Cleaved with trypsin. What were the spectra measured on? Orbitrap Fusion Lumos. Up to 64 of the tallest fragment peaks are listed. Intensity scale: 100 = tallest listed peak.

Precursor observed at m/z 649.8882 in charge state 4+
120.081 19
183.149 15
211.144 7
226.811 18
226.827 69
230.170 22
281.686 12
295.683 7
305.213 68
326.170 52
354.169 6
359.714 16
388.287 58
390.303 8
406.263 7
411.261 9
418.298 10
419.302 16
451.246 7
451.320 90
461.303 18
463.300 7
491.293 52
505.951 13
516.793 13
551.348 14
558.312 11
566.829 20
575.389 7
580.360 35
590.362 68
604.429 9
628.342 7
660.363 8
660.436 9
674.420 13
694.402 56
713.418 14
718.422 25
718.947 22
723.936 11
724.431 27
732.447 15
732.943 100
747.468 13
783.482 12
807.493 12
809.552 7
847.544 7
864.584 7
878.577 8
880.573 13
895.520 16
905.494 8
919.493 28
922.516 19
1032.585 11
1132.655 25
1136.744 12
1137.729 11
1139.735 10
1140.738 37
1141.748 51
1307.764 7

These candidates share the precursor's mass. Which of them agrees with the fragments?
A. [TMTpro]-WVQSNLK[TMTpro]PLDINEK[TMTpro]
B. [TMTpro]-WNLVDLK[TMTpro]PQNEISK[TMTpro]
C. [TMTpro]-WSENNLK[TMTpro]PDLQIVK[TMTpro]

A

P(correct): 0.99
Peaks accounted for:
| m/z | ion |
|---|---|
| 451.320 | y1 |
| 580.360 | y2 |
| 694.402 | y3 |
| 807.493 | y4 |
| 922.516 | y5 |
| 1132.655 | y7 |
| 566.829 | y7^2 |
| 491.293 | b1 |
| 590.362 | b2 |
| 718.422 | b3 |
| 919.493 | b5 |
| 1032.585 | b6 |
| 732.943 | b7^2 |
| 895.520 | b10^2 |
| 905.494 | y5-NH3 |
| 558.312 | y7-NH3^2 |
| 723.936 | b7-H2O^2 |
| 724.431 | b7-NH3^2 |
| 463.300 | a1 |
| 183.149 | int(PL-CO) |
| 211.144 | int(PL) |
| 326.170 | int(PLD) |
| 660.436 | int(NLK[TMTpro]) |
| 747.468 | int(SNLK[TMTpro]) |
| 305.213 | cleaved tag |